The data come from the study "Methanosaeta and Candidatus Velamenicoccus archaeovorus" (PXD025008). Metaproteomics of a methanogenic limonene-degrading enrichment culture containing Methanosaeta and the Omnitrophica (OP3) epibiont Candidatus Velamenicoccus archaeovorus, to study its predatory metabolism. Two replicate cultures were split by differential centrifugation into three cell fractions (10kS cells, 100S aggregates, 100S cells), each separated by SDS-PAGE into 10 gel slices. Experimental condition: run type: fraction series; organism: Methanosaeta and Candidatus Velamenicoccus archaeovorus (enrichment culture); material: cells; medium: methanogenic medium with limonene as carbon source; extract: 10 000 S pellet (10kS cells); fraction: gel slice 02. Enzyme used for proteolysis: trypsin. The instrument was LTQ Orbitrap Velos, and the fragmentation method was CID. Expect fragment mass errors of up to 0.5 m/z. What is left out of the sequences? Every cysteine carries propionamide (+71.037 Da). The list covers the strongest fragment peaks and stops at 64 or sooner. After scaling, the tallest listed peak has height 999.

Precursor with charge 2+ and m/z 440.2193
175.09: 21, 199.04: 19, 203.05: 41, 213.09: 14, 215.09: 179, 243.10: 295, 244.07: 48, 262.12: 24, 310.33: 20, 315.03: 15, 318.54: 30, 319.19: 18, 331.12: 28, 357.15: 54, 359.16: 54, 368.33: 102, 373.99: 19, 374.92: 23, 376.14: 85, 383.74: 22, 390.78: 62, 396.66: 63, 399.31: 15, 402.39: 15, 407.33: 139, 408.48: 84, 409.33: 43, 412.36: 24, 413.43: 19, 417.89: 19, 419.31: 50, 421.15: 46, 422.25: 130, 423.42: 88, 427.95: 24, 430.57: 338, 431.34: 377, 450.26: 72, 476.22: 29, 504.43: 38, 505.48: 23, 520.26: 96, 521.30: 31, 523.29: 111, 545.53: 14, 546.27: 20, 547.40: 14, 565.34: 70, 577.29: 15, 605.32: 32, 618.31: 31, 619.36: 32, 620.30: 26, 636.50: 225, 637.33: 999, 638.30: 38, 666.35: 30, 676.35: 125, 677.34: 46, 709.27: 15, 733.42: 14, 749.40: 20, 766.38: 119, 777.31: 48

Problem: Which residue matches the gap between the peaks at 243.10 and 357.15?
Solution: Gap of 114.05 observed, consistent with residue mass 114.04 for asparagine (N).

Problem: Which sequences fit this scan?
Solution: IENFNSR
Posterior probability: 0.99

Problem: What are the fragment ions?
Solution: 175.09 is y_1, 215.09 is a_2, 243.10 is b_2, 262.12 is y_2, 357.15 is b_3, 359.16 is y_3-NH3, 376.14 is y_3, 431.34 is precursor-H2O++, 476.22 is a_4, 523.29 is y_4, 618.31 is b_5, 619.36 is y_5-H2O, 637.33 is y_5, 638.30 is y_5 iso1, 766.38 is y_6

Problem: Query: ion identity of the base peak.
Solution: m/z 637.33 represents y_5, namely the last 5 residues (NFNSR), charge 1+.

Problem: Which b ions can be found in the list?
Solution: b2, b3 and b5.